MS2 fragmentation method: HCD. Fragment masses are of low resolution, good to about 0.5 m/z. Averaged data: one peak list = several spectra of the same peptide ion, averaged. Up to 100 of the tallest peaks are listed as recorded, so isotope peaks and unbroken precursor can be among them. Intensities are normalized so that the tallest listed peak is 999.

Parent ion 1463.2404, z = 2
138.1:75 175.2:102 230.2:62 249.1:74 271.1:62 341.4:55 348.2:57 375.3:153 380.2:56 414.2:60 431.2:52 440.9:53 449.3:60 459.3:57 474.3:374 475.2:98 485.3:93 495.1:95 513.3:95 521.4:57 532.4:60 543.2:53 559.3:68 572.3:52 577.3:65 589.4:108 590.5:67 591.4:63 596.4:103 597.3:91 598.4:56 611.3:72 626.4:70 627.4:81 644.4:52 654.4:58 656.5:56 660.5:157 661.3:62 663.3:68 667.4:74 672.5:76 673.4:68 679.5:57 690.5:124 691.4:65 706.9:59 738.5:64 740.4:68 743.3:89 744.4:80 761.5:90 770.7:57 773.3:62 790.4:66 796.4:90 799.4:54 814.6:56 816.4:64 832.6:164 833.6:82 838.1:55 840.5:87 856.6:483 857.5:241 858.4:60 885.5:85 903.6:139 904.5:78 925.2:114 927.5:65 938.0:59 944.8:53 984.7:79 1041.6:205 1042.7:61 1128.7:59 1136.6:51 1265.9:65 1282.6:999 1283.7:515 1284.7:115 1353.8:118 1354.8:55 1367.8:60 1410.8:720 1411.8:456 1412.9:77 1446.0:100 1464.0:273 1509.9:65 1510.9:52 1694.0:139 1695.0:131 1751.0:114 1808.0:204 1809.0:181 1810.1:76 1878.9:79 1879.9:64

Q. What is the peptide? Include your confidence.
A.
#1 M(ox)TVTQLAAAGSAGGPSVGAPGSGGAPVADVSLR (confidence 0.99)

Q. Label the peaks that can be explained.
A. 175.2 y1; 249.1 b2; 348.2 b3; 375.3 y3; 431.2 b4-H2O; 449.3 b4; 474.3 y4; 475.2 y4 iso1; 559.3 b5-H2O; 572.3 y5-NH3; 577.3 b5; 589.4 y5; 660.5 y6; 661.3 y6 iso1; 672.5 b6-H2O; 690.5 b6; 691.4 b6 iso1; 743.3 b7-H2O; 761.5 b7; 814.6 b8-H2O; 832.6 b8; 833.6 b8 iso1; 856.6 y8; 857.5 y8 iso1; 885.5 b9-H2O; 903.6 b9; 927.5 y9; 984.7 y10; 1041.6 y11; 1042.7 y11 iso1; 1128.7 y12; 1282.6 y14; 1283.7 y14 iso1; 1353.8 y15; 1354.8 y15 iso1; 1410.8 y16; 1411.8 y16 iso1; 1509.9 y17; 1510.9 y17 iso1; 1694.0 y19; 1695.0 y19 iso1; 1751.0 y20; 1808.0 y21; 1809.0 y21 iso1

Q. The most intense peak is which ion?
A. Identity of m/z 1282.6: y14 - the last 14 residues (PGSGGAPVADVSLR), charge 1+.

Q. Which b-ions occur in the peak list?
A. b2, b3, b4, b5, b6, b7, b8 and b9.